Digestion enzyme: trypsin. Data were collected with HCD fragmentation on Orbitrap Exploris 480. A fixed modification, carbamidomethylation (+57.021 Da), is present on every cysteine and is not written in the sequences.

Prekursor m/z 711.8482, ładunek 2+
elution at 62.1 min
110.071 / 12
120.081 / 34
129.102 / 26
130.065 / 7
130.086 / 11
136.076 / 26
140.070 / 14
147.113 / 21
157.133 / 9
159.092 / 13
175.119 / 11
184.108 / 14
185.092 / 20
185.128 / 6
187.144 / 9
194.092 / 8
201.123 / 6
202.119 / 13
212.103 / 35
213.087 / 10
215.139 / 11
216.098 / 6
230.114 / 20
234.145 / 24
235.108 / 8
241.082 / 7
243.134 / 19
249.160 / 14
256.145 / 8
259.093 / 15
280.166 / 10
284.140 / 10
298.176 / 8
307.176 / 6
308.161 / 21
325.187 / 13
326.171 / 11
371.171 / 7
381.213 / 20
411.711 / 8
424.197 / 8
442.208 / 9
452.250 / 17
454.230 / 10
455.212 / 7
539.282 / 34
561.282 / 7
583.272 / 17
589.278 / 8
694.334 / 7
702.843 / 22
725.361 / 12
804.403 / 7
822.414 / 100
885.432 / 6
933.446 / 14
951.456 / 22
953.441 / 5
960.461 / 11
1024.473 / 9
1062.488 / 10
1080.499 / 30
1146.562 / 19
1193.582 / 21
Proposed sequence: none found